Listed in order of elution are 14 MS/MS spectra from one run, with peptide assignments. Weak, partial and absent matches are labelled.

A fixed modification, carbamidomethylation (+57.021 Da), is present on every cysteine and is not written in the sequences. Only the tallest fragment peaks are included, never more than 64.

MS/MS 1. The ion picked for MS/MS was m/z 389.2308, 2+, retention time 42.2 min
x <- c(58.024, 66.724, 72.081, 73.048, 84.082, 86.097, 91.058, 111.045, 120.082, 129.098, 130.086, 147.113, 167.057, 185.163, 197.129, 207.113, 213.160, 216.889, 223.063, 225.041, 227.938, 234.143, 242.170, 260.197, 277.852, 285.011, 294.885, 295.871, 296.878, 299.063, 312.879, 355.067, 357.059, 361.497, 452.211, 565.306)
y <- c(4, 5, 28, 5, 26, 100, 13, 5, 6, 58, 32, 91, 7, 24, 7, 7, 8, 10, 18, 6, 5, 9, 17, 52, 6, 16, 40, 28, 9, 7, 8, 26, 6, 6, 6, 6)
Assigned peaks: y1 +K (147.113), y2 +S (234.143), y4 +SM (452.211), y5 +L (565.306), b2 +VL (213.160), y1-NH3 (130.086), a2 (185.163), imm V (72.081), imm K-NH3 (84.082), imm L/I (86.097)
Potential peptides:
1) VLLSMSK (0.85)
2) another sequence or form (0.15)

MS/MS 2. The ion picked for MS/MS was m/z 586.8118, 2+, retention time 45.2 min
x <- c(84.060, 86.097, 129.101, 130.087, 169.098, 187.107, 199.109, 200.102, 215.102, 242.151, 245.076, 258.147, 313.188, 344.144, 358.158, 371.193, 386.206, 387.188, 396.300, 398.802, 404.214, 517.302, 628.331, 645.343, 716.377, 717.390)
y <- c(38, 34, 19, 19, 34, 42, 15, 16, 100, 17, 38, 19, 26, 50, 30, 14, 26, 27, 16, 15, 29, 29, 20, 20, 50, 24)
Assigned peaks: y3 +QEK (404.214), y4 +I (517.302), b2 +VD (215.102), b3 +E (344.144), y1-H2O (129.101), y1-NH3 (130.087), y2-H2O (258.147), y3-H2O (386.206), y3-NH3 (387.188), y5-NH3 (628.331), a2 (187.107), internal AQ (200.102), internal QI (242.151), internal DE (245.076), internal LAQ (313.188), internal DEL (358.158), internal IQE (371.193), imm L/I (86.097)
Potential peptides:
1) VDELAQIQEK (0.90)

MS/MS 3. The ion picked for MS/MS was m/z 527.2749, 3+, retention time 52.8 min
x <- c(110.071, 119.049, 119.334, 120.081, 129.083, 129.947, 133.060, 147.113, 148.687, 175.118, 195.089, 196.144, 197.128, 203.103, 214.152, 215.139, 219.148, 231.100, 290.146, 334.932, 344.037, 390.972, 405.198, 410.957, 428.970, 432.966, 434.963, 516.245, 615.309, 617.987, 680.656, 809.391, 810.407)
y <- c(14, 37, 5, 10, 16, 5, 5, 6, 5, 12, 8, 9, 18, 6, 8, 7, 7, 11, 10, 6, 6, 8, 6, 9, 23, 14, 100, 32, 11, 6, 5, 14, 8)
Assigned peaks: y1 +R (175.118), y2 +D (290.146), y4 +PE (516.245), y5 +V (615.309), y7 +GH (809.391), y7^2 (405.198), a2 (214.152), imm H (110.071)
Potential peptides:
1) QITELSVGHVPEDR (0.90)

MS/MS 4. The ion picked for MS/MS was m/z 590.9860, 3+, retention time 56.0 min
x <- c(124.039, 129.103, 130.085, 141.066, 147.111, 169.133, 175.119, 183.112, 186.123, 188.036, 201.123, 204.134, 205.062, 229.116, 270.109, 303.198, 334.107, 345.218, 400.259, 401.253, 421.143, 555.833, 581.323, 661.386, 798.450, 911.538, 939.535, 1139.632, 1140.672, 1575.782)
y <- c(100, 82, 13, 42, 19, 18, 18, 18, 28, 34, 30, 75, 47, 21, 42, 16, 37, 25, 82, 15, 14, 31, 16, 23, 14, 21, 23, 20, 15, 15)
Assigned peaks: y1 +K (147.111), y2 +G (204.134), y3 +V (303.198), y4 +P (400.259), y11^2 (555.833), b2 +GM[Oxidation] (205.062), b3 +E (334.107), y1-H2O (129.103), y1-NH3 (130.085), y2-H2O (186.123), y13-NH3^2 (661.386), b2-CH4SO (141.066), b3-CH4SO (270.109)
Potential peptides:
1) GM[Oxidation]EVLDTGRPISVPVGK (0.90)

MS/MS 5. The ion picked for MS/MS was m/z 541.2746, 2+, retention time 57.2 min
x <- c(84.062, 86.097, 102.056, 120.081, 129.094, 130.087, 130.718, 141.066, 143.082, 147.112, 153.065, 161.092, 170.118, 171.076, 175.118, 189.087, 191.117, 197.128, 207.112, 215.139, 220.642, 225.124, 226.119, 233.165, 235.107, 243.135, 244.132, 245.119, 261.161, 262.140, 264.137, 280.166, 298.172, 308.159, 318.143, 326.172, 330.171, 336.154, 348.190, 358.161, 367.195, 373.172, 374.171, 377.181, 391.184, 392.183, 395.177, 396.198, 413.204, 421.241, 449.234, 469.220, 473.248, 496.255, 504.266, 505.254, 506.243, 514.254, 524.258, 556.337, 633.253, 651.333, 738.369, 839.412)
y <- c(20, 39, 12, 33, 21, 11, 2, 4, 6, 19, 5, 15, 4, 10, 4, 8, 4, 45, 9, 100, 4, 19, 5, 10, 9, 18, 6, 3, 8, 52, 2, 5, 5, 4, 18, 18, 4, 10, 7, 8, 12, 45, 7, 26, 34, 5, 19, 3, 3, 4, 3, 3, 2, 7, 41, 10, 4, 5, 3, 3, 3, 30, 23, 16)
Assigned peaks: y1 +K (147.112), y2 +D (262.140), y3 +E (391.184), y4 +I (504.266), y5 +F (651.333), y5^2 (326.172), y6 +S (738.369), y7 +T (839.412), b2 +EL (243.135), y1-NH3 (130.087), y2-H2O (244.132), y3-H2O (373.172), b2-H2O (225.124), b4-H2O (413.204), a1 (102.056), a2 (215.139), internal TS-CO (161.092), internal TS-H2O (171.076), internal TS (189.087), internal SF-CO (207.112), internal FI-CO (233.165), internal SF (235.107), internal FI (261.161), internal TSF-H2O (318.143), internal TSF (336.154), internal SFI (348.190), internal IED (358.161), imm L/I (86.097), imm F (120.081)
Potential peptides:
1) ELTSFIEDK (0.99)

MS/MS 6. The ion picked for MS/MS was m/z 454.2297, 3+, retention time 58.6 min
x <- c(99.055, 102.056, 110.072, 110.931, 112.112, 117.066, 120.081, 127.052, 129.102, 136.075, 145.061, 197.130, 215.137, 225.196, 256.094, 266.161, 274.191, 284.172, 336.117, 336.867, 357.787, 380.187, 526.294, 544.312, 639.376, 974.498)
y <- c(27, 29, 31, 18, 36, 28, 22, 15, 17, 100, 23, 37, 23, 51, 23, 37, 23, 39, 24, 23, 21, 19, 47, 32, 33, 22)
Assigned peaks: y2 +HK (284.172), y4 +IE (526.294), y5 +I (639.376), y8 +GDY (974.498), b2 +GS (145.061), y1-H2O (129.102), y2-H2O (266.161), b2-H2O (127.052), b3-H2O (256.094), a2 (117.066), internal GDY (336.117), imm E (102.056), imm H (110.072), imm Y (136.075)
Potential peptides:
1) GSEIGDYIIEHK (0.90)

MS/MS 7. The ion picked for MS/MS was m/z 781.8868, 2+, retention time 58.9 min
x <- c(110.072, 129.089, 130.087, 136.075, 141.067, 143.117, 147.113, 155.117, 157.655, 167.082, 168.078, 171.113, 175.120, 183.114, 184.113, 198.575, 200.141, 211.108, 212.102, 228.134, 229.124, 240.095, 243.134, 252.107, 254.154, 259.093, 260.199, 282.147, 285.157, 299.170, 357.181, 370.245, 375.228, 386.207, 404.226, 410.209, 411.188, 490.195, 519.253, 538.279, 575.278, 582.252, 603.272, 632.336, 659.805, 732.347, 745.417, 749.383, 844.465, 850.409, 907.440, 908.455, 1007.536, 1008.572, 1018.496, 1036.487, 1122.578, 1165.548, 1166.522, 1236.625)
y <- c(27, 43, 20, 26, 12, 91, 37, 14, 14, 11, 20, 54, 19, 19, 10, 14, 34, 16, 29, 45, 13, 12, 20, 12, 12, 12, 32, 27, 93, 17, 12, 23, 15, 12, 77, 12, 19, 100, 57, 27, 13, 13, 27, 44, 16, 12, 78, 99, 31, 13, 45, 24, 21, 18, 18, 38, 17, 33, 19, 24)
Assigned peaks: y1 +K (147.113), y2 +I (260.199), y3 +D (375.228), y4 +Y (538.279), y6 +PN (749.383), y8 +GT (907.440), y9 +E (1036.487), y10 +E (1165.548), b2 +GL (171.113), b3 +N (285.157), y1-NH3 (130.087), y6-NH3 (732.347), y9-H2O (1018.496), a2 (143.117), internal PNYD (490.195), imm Y (136.075)
Potential peptides:
1) GLNLEEGTPNYDIK (0.99)
Probable co-eluting peptide: QGLEQAQTNHNDYVLIDTAGR (3+), giving y1 (175.120), b3 (299.170), y4 (404.226), y5 (519.253), y6 (632.336), y7 (745.417), y10 (1122.578), y11 (1236.625)

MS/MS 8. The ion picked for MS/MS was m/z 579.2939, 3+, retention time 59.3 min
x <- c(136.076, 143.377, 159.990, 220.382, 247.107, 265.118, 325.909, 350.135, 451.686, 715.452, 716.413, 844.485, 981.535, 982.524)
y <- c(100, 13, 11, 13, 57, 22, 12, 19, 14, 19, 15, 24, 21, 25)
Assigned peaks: y6 (715.452), y7 +E (844.485), y8 +H (981.535), a2 (265.118), internal YAD (350.135), imm Y (136.076)
Potential peptides:
1) EYADYLHEDLAIRK (0.60)
2) another sequence or form (0.40)

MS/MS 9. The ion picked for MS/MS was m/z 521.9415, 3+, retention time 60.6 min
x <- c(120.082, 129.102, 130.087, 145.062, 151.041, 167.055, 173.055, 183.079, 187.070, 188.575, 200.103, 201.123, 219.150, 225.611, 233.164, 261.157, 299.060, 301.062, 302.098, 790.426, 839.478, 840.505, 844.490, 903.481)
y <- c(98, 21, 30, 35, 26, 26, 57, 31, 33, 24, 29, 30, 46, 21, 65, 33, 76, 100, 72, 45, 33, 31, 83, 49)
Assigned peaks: y7 (790.426), y8 +L (903.481), b2 +DG (173.055), b3 +E (302.098), y1-H2O (129.102), y1-NH3 (130.087), a2 (145.062), imm F (120.082)
Potential peptides:
1) DGEVFILDM[Oxidation]GKPVK (0.90)

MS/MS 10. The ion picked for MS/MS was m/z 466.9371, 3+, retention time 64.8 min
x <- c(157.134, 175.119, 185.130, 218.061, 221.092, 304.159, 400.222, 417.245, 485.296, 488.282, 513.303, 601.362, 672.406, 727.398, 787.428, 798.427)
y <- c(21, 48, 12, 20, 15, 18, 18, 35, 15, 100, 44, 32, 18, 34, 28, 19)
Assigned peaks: y1 +R (175.119), y2 +E (304.159), y3 +L (417.245), y4 +A (488.282), y5 +L (601.362), y6 +A (672.406), y7 +D (787.428), b4 (400.222), b5 +I (513.303), b7 +VD (727.398), b8 +A (798.427), internal AL-CO (157.134), internal AL (185.130)
Potential peptides:
1) KAAEIVDALALER (0.99)

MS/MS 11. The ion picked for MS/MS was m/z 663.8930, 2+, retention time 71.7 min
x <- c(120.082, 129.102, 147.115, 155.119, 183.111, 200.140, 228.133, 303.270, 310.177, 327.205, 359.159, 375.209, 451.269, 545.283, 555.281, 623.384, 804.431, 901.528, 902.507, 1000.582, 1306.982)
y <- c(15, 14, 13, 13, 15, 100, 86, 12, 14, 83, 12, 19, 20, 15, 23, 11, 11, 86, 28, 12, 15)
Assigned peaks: y1 +K (147.115), y8 (901.528), y8^2 (451.269), y9 +V (1000.582), b2 +NL (228.133), b3 +V (327.205), y1-H2O (129.102), b3-NH3 (310.177), a2 (200.140), imm F (120.082)
Potential peptides:
1) NLVVPPNFVSIK (0.90)

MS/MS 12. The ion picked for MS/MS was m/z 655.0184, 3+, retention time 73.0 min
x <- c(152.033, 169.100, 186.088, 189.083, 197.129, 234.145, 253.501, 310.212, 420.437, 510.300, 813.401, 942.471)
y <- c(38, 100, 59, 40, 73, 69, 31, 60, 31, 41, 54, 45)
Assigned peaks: y2 +SK (234.145), y4 +YI (510.300), y7 +TSD (813.401), b2 +GQ (186.088), internal PVL (310.212)
Potential peptides:
1) GQPVLVGTVAVETSDYISK (0.60)
2) another sequence or form (0.40)

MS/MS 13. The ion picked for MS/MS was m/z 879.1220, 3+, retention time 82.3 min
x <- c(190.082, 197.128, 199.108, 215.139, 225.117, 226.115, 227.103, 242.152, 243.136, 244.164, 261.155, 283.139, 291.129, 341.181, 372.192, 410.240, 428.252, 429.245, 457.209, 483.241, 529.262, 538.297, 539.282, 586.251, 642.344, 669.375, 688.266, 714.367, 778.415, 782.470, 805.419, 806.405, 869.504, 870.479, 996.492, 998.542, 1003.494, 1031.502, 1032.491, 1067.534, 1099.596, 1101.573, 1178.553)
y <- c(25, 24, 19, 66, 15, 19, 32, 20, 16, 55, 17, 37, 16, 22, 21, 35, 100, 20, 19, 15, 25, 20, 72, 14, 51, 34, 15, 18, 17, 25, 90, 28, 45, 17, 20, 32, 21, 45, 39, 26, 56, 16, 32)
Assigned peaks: y2 +PK (244.164), y4 +PS (428.252), y7 +LLQ (782.470), y8 +S (869.504), y9 +E (998.542), y10 +T (1099.596), b5 (529.262), b6 +I (642.344), b7 +Y (805.419), b9 +PE (1031.502), b10 +F (1178.553), y4-H2O (410.240), y5-H2O (538.297), y5-NH3 (539.282), b3-H2O (283.139), b4-NH3^2 (199.108), internal PE (227.103)
Potential peptides:
1) KGDIDIYPEFTGTVTESLLQPSPK (0.90)

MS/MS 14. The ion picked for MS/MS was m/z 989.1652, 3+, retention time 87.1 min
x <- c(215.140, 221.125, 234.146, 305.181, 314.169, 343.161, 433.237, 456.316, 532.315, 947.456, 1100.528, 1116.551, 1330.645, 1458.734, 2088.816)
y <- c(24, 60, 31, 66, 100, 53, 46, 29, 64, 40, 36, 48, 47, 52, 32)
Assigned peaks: y2 +SK (234.146), y3 +A (305.181), y4 +Q (433.237), y5 +V (532.315), y10 (1116.551), y12 +DV (1330.645), y13 +K (1458.734), b3 +LAE (314.169), internal LND (343.161)
Potential peptides:
1) LAELNDLFTDEFVKDVNNENIVQASK (0.90)

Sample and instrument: Origin (species): Streptococcus pneumoniae TIGR4. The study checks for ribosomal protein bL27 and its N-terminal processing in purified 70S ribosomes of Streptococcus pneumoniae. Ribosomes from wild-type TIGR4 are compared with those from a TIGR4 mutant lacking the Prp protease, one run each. Recorded for this sample: strain: TIGR4; material: purified 70S ribosome; genotype: wild type; extract: in-gel trypsin digest, three gel slices. Proteolysis: trypsin. Data acquired on Q Exactive HF.